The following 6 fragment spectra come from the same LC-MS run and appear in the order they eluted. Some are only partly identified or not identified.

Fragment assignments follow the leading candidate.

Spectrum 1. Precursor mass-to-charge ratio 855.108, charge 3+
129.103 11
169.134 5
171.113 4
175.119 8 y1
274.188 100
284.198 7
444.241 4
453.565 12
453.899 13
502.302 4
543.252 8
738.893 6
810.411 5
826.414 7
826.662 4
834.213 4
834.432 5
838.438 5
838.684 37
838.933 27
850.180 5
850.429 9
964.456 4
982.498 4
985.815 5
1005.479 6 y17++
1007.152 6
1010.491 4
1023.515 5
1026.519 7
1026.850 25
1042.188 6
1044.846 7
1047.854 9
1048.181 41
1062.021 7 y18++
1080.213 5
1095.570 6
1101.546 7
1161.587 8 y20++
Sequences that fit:
1. LQAKLDEIENTVENTNAEIIQR with a sodium ion in place of a proton (+21.982 Da) (unlocalised) - toss-up
2. QALKDYFQIDGDPIIRDGQGWK - long shot
Another sequence also explains some of the peaks.

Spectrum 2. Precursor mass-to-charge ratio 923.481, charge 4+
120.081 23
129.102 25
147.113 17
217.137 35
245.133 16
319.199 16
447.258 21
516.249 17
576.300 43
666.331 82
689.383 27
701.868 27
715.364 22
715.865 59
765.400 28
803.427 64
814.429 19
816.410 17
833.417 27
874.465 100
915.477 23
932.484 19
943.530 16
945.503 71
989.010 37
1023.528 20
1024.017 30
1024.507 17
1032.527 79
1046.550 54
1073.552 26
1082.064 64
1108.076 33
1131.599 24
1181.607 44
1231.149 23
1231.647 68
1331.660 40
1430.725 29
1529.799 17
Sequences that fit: not identified

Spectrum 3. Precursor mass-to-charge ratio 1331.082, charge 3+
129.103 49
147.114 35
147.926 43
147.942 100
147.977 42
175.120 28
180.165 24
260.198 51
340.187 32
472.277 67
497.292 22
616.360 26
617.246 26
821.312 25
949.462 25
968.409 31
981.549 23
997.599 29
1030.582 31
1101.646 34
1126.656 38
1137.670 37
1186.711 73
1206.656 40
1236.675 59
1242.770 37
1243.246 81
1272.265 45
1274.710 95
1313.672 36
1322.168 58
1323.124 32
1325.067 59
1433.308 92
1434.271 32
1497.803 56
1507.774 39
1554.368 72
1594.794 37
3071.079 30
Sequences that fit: no confident match

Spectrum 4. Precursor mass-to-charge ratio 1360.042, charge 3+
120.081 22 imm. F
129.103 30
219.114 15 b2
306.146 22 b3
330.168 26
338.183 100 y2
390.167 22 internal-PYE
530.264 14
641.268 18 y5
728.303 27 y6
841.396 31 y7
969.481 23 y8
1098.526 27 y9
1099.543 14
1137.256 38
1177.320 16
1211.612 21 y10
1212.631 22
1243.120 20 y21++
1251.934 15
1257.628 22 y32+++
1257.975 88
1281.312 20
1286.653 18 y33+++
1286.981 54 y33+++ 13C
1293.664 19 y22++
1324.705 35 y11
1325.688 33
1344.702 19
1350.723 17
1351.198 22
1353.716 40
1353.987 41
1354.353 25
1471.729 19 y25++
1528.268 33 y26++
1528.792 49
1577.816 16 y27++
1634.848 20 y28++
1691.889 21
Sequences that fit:
1. FASPYEINVLNELTGKN(deam)FQEDDLILLEKLSGMDYR via the M+2 peak - likely
2. FASPYEINVLNELTGKNFQ(deam)EDDLILLEKLSGMDYR via the M+2 peak - long shot

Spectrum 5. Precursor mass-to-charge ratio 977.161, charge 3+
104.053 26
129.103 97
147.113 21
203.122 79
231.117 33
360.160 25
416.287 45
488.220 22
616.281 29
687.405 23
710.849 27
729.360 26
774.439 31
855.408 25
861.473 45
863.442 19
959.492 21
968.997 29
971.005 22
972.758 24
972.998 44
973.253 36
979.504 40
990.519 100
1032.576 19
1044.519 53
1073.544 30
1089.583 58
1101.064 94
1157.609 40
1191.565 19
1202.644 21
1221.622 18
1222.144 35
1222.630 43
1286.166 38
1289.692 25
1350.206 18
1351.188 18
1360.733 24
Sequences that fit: no reliable match

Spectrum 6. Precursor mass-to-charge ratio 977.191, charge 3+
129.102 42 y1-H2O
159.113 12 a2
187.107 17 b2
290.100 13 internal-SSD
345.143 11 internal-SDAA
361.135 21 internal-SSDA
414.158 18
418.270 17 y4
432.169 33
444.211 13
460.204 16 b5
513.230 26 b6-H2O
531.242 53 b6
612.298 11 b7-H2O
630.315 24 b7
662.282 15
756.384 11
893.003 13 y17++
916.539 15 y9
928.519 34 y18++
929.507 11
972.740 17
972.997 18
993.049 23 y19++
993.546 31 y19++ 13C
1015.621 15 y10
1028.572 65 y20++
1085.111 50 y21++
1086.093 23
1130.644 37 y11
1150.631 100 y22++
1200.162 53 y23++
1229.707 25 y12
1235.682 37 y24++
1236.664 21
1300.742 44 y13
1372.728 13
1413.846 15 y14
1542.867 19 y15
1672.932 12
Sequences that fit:
1. VSSDAAVMLAEALEEIAVDVAKEAVSLAK - likely

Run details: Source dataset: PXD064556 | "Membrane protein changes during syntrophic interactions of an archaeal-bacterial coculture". Species in the dataset: Nitratidesulfovibrio vulgaris str. Hildenborough and Methanococcus maripaludis S2. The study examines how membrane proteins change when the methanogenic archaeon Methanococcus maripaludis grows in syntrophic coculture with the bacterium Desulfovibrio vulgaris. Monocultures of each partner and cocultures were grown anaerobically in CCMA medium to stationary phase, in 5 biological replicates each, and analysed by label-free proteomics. The sample: treatment: monoculture; material: whole cells; medium: CCMA medium, anaerobic, 37 °C; time: stationary phase. Proteins were proteolysed with trypsin. MS instrument: Orbitrap Exploris 480 | fragmentation: HCD.